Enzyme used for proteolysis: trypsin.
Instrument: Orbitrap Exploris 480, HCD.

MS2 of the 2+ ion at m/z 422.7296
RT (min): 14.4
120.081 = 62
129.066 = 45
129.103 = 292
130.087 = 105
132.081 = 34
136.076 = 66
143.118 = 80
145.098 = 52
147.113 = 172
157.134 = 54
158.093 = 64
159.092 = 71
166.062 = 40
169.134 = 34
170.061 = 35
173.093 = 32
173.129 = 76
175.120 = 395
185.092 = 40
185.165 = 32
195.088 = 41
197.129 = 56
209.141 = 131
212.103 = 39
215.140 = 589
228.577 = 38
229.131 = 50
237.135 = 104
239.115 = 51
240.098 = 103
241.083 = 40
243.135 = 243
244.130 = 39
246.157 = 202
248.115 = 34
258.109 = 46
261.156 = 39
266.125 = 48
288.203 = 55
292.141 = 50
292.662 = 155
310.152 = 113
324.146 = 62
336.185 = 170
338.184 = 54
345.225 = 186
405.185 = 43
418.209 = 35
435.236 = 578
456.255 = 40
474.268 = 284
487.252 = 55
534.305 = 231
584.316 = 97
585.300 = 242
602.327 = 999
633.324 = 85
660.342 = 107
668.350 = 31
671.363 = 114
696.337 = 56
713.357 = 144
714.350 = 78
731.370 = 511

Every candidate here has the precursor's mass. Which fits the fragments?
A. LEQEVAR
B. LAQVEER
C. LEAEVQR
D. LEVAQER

LEQEVAR, choice A. Per candidate, the matched b and y ions number 7 for A, 3 for B, 4 for C and 4 for D.

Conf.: 0.99
Assigned peaks: 158.093 [y1-17]; 175.120 [y1]; 215.140 [a2]; 229.131 [y2-17]; 240.098 [int(EQ-18)]; 243.135 [b2]; 246.157 [y2]; 258.109 [int(EQ)]; 292.662 [y5-18^2]; 345.225 [y3]; 456.255 [y4-18]; 474.268 [y4]; 584.316 [y5-18]; 585.300 [y5-17]; 602.327 [y5]; 713.357 [y6-18]; 714.350 [y6-17]; 731.370 [y6]